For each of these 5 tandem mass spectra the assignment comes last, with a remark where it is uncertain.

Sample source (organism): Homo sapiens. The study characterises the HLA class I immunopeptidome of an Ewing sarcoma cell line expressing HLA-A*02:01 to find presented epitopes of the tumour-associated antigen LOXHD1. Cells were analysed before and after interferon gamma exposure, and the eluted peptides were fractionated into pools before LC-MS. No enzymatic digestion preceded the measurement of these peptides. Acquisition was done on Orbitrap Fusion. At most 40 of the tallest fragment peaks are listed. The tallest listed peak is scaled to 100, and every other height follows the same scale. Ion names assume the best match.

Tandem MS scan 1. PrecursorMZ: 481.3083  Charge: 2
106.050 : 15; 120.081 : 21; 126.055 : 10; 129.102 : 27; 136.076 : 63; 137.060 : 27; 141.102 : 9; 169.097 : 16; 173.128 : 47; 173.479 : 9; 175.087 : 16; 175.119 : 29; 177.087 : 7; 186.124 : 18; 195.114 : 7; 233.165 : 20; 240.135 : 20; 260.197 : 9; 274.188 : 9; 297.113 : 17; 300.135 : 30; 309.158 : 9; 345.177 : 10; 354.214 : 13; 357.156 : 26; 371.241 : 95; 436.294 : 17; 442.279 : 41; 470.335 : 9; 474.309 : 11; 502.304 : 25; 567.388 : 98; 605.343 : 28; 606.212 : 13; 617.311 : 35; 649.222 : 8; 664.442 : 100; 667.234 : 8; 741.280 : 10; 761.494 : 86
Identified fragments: 260.197 -> y2 | 470.335 -> y4 | 567.388 -> y5 | 664.442 -> y6 | 761.494 -> y7 | 173.128 -> a2 | 436.294 -> int. PPLK | 502.304 -> int. PPPPL
Peptide call: SLPPPPLKL
Conf.: near certain
Species: Homo sapiens
Residues whose order the peaks leave open: S1-L2, P6-L7, K8-L9

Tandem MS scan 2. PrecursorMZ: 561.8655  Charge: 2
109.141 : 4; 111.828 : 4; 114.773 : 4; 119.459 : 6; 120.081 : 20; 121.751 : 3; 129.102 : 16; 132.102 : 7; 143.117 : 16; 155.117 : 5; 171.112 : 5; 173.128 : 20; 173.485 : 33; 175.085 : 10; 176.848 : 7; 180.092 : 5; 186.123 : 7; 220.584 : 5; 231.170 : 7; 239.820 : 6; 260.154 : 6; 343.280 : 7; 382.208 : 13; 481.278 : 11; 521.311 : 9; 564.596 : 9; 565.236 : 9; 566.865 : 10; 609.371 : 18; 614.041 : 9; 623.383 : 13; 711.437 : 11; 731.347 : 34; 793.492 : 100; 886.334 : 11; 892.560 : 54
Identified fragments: 132.102 -> y1 | 231.170 -> y2 | 711.437 -> y7 | 171.112 -> b2 | 793.492 -> b8 | 892.560 -> b9 | 143.117 -> a2 | 382.208 -> int. PGLN | 481.278 -> int. PGLNV
Peptide call: GLLKPGLNVVL
Conf.: near certain
Species: Homo sapiens
Residues whose order the peaks leave open: G1-L2, L3-K4, P5-N8

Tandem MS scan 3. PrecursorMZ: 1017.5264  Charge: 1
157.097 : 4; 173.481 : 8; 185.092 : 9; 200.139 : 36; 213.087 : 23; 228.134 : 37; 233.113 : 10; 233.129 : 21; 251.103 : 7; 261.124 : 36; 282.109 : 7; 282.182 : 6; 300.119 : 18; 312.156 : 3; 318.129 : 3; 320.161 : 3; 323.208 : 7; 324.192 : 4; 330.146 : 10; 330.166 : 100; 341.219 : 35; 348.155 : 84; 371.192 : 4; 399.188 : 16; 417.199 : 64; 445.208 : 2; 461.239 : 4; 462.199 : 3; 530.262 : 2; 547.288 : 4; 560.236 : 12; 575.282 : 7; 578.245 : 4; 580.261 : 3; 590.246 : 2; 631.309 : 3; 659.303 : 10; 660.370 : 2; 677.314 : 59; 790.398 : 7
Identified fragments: 233.113 -> y2 | 330.166 -> y3 | 417.199 -> y4 | 580.261 -> y5 | 677.314 -> y6 | 790.398 -> y7 | 228.134 -> b2 | 341.219 -> b3 | 312.156 -> y3-H2O | 399.188 -> y4-H2O | 659.303 -> y6-H2O | 200.139 -> a2 | 157.097 -> int. SP-CO | 185.092 -> int. SP | 213.087 -> int. PD | 233.129 -> int. PY-CO | 251.103 -> int. YS | 261.124 -> int. PY | 282.109 -> int. SPD-H2O | 300.119 -> int. SPD | 330.146 -> int. PYS-H2O | 348.155 -> int. PYS | 445.208 -> int. PYSP | 461.239 -> int. IPYS | 560.236 -> int. PYSPD
Peptide call: NLIPYSPDV
Conf.: near certain
Species: Homo sapiens
Residues whose order the peaks leave open: N1-L2, D8-V9

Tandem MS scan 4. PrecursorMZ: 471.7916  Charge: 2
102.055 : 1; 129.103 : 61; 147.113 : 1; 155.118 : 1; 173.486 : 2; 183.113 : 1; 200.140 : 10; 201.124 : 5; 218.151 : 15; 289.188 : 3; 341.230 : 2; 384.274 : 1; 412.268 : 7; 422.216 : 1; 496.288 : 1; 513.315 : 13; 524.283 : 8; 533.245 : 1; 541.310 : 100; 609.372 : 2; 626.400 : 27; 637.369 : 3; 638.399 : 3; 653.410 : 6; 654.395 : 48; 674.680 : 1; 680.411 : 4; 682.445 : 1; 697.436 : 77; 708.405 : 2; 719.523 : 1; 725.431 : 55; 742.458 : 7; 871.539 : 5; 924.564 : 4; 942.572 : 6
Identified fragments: 218.151 -> y2 | 289.188 -> y3 | 341.230 -> b3 | 412.268 -> b4 | 541.310 -> b5 | 654.395 -> b6 | 725.431 -> b7 | 200.140 -> y2-H2O | 201.124 -> y2-NH3 | 524.283 -> b5-NH3 | 637.369 -> b6-NH3 | 708.405 -> b7-NH3 | 384.274 -> a4 | 513.315 -> a5 | 626.400 -> a6 | 697.436 -> a7 | 942.572 -> precursor | 102.055 -> Imm-E
Peptide call: RALAEIAKA
Conf.: near certain
Species: Homo sapiens
Residues whose order the peaks leave open: R1-L3, K8-A9

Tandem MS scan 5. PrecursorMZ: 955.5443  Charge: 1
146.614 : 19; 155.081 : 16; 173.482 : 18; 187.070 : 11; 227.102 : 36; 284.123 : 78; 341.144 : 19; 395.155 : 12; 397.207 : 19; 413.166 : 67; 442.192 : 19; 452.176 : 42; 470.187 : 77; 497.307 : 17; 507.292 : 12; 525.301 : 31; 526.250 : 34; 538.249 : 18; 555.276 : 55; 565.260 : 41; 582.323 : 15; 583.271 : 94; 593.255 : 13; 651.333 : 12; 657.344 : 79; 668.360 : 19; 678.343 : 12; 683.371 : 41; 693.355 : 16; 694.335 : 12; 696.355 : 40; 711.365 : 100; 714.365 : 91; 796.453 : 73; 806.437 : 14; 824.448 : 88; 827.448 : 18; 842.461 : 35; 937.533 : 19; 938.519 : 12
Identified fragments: 187.070 -> b2 | 284.123 -> b3 | 413.166 -> b4 | 470.187 -> b5 | 583.271 -> b6 | 711.365 -> b7 | 824.448 -> b8 | 395.155 -> b4-H2O | 452.176 -> b5-H2O | 565.260 -> b6-H2O | 693.355 -> b7-H2O | 694.335 -> b7-NH3 | 806.437 -> b8-H2O | 442.192 -> a5 | 555.276 -> a6 | 683.371 -> a7 | 796.453 -> a8 | 937.533 -> precursor-H2O | 938.519 -> precursor-NH3 | 155.081 -> int. GP | 227.102 -> int. PE | 341.144 -> int. GPEG | 397.207 -> int. PEGL | 525.301 -> int. PEGLK
Peptide call: EGPEGLKLI
Conf.: likely
Other contenders: KLGPEGELL - long shot